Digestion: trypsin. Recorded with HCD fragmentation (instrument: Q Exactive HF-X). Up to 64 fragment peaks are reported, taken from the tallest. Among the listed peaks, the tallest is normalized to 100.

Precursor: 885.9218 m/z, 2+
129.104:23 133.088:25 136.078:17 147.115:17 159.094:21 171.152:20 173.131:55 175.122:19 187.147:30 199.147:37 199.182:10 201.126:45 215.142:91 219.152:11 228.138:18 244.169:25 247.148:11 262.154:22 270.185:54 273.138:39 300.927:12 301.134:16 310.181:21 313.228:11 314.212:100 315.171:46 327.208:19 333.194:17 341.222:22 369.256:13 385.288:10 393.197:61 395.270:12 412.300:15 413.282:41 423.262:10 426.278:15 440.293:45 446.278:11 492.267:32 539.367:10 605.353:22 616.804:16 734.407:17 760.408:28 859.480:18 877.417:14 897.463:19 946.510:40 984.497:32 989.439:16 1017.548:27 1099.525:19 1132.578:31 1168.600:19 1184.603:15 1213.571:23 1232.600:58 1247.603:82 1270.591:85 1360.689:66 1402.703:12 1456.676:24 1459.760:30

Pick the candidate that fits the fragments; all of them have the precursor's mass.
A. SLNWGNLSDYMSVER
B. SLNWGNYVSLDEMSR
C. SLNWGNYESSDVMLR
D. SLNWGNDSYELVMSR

(D)
b and y ions that find a matching peak: 7 for A, 9 for B, 7 for C and 13 for D.

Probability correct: 99%
Ion assignments:
y1: 175.122
y2: 262.154
y3: 393.197
y4: 492.267
y5: 605.353
y7: 897.463
y8: 984.497
y9: 1099.525
y10: 1213.571
y11: 1270.591
y12: 1456.676
b2: 201.126
b3: 315.171
a2: 173.131
precursor-NH3^2: 877.417
imm. Y: 136.078
imm. W: 159.094